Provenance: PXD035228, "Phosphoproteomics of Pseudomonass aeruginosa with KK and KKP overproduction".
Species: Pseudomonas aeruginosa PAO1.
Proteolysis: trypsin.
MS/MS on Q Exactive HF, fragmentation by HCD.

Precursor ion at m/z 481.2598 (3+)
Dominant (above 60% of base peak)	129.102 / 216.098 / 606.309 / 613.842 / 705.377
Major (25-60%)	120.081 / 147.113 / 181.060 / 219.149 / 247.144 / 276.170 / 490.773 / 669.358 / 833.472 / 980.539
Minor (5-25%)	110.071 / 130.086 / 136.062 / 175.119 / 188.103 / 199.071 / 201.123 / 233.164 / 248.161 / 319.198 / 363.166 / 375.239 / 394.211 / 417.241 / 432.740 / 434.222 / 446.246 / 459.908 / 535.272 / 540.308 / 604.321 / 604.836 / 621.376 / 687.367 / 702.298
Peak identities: 147.113 [y1 +K]; 248.161 [y2 +T]; 319.198 [y3 +A]; 434.222 [y4 +D]; 535.272 [y5 +T]; 606.309 [y6 +A]; 705.377 [y7 +V]; 833.472 [y8 +K]; 417.241 [y8 2+]; 980.539 [y9 +F]; 490.773 [y9 2+]; 540.308 [y10 2+ +V]; 613.842 [y11 2+ +F]; 216.098 [b2 +SQ]; 363.166 [b3 +F]; 129.102 [y1-H2O]; 130.086 [y1-NH3]; 687.367 [y7-H2O]; 604.836 [y11-H2O 2+]; 669.358 [y12-NH3 2+]; 199.071 [b2-NH3]; 188.103 [a2]; 219.149 [FV-CO internal]; 247.144 [FV internal]; 276.170 [FK internal]; 375.239 [VFK internal]; 394.211 [FVF internal]; 120.081 [Imm-F]
Ranked matches:
1) SQFVFKVATDATK - 0.99
Monoisotopic mass: 1440.7613 Da
Error: -2.6 ppm
Share of listed intensity explained: 87%
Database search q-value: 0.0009